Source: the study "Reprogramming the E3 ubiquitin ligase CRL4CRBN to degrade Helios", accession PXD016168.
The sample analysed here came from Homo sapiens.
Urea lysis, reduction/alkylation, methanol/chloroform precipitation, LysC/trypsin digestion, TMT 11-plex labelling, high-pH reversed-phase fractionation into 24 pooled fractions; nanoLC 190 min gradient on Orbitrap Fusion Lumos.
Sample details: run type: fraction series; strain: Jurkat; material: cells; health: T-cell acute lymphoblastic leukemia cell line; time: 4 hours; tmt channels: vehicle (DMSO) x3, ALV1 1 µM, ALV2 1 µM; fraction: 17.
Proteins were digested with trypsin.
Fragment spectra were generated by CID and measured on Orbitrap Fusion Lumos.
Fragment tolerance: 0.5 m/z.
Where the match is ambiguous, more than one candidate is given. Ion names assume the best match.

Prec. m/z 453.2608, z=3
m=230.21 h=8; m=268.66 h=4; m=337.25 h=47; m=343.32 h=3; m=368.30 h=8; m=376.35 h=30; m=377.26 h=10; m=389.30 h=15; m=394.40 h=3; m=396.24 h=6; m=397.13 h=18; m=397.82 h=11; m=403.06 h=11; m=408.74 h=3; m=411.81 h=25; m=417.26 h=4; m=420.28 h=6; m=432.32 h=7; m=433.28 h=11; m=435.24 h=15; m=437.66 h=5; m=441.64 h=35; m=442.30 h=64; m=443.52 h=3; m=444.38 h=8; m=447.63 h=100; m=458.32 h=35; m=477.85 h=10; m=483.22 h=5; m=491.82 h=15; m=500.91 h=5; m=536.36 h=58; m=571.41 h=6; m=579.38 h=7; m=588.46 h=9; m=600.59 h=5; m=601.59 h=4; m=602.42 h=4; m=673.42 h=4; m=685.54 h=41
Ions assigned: 376.35 is y1 | 536.36 is y2 | 673.42 is y3 | 337.25 is y3^2+ | 394.40 is y4^2+ | 458.32 is b2 | 571.41 is b3 | 685.54 is b4 | 411.81 is b5^2+ | 491.82 is b6^2+ | 403.06 is b5-H2O^2+ | 447.63 is precursor-H2O^3+ | 377.26 is y1 13C
Proposed peptides:
- (+229.16)-IDLNHC(+57.02)K(+229.16) 99%
Share of listed intensity explained: 58% | Bonds covered: 5 of 6 | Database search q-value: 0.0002 | Order not fixed by the main ion series: I1-D2